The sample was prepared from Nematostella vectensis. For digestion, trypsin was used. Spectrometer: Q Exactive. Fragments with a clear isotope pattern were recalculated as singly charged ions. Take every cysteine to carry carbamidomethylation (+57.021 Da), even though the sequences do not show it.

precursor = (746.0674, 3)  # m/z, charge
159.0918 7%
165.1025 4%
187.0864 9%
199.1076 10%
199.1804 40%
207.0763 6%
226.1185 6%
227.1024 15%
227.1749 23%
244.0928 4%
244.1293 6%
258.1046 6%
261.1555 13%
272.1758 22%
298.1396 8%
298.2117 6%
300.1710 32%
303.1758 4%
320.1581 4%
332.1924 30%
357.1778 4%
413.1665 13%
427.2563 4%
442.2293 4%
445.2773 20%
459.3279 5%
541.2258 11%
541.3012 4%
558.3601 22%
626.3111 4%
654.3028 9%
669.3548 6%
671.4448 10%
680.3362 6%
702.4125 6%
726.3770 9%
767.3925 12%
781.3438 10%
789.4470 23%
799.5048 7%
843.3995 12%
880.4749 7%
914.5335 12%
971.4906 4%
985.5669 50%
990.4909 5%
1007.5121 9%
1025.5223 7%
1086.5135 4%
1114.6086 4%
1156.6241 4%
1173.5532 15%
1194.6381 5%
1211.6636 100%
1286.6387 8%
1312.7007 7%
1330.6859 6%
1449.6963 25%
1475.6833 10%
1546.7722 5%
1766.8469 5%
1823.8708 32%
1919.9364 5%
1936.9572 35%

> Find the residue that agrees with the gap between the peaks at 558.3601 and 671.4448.
The separation is 113.0847, consistent with leucine or isoleucine (L/I) at residue mass 113.0841.

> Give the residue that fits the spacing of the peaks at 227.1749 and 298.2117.
The separation is 71.0368, consistent with alanine (A) at residue mass 71.0371.

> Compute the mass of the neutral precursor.
Multiplying (m/z − 1.00728) by 3 gives a neutral mass of 2235.180 Da.

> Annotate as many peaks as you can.
y2 +NK (261.1555); y3 +A (332.1924); y4 +I (445.2773); y5 +L (558.3601); y6 +I (671.4448); y7 +Q (799.5048); y8 +D (914.5335); y9 +A (985.5669); y10 +E (1114.6086); y11 +P (1211.6636); y12 +T (1312.7007); b2 +II (227.1749); b3 +A (298.2117); b4 +E (427.2563); b7 +GAN (669.3548); b8 +G (726.3770); b11 +PTT (1025.5223); y2-NH3 (244.1293); y11-NH3 (1194.6381); b11-H2O (1007.5121); a2 (199.1804); int. PT (199.1076); int. PE (227.1024); int. DQ (244.0928); int. PEA (298.1396); int. DQI (357.1778); int. PEAD (413.1665); int. PEADQ (541.2258)

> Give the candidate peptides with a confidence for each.
IIAEGANGPTTPEADQILIANK, probability 99%

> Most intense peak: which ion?
The m/z 1211.6636 peak is y11, meaning the last 11 residues (PEADQILIANK), charge 1+.

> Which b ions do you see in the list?
b2, b3, b4, b7, b8 and b11.

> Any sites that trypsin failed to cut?
Missed cleavages: none.